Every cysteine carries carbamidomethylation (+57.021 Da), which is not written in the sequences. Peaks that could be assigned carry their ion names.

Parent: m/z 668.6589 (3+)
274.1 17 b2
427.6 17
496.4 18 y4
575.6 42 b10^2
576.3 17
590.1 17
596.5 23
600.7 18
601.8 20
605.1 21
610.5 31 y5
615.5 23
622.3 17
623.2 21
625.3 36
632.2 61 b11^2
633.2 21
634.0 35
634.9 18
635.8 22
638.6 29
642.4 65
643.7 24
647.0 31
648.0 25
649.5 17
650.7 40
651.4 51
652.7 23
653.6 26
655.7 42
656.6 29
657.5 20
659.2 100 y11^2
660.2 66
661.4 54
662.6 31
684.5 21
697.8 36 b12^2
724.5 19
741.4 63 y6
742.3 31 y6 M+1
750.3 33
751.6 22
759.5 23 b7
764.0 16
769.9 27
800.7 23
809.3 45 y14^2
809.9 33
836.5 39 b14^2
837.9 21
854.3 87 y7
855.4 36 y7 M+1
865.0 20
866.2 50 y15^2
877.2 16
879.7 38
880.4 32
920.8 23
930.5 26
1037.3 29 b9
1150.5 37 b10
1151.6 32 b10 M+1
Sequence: SWLPM(+15.99)GADYIIMNYSVK (0.75); or SWLP(+15.99)MGADYIIMNYSVK (0.20)
The fragments leave the site open.
Protein: START domain-containing protein 10 (STARD10, Q9Y365) | Residues: 135-151 | Organism: Homo sapiens | Precursor neutral mass: 2002.955 Da

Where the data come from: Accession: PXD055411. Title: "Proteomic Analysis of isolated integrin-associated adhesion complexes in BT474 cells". Sample from Homo sapiens. The sample: strain: BT474; material: isolated integrin-associated adhesion complexes. Instrument | LTQ FT. Low-resolution MS/MS; allow 0.5 m/z on fragment masses.